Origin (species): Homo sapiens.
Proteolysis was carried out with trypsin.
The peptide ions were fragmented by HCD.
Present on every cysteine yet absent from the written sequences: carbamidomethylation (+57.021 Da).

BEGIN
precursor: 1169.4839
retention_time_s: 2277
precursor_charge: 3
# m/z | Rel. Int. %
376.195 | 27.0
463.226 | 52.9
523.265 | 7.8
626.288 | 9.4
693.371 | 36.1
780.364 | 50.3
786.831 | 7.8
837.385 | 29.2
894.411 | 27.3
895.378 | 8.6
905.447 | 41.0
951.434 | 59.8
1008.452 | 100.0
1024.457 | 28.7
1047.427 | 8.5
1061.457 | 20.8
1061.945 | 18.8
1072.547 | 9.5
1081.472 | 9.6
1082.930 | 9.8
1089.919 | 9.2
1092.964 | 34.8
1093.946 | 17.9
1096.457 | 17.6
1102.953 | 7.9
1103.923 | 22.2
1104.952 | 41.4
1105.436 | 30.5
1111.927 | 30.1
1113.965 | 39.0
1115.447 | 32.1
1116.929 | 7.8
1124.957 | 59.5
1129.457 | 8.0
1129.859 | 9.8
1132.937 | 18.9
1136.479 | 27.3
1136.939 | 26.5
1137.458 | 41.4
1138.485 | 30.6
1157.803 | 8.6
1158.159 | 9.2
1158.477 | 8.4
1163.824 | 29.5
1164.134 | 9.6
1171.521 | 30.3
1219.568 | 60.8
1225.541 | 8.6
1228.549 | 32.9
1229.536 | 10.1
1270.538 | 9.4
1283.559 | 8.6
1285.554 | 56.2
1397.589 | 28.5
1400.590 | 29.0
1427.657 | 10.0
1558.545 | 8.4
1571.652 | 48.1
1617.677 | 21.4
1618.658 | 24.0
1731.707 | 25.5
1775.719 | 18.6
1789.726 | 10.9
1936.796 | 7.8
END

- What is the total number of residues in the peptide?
  40 residues in total.

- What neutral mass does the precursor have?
  3505.430 Da = 3 × (m/z − 1.00728).

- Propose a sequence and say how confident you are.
  GGFGGSR[Methyl]GGGGYGGSGDGYNGFGNDGGYGGGGPGYSGGSR (prob. 0.99)

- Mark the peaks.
  - 376.20: y(4)
- 463.23: y(5)
- 626.29: y(6)
- 780.36: y(8)
- 837.39: y(9)
- 894.41: y(10)
- 951.43: y(11)
- 1008.45: y(12)
- 1024.46: b(12)
- 1081.47: b(13)
- 1102.95: b(25)-NH3++
- 1132.94: y(25)-NH3++
- 1138.49: b(14)
- 1163.82: p-NH3+++
- 1171.52: y(13)
- 1225.54: b(15)
- 1228.55: y(14)
- 1285.55: y(15)
- 1397.59: b(17)
- 1400.59: y(16)
- 1571.65: y(18)
- 1617.68: b(19)
- 1731.71: b(20)
- 1775.72: y(20)

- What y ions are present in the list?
  y4, y5, y6, y8, y9, y10, y11, y12, y13, y14, y15, y16, y18 and y20.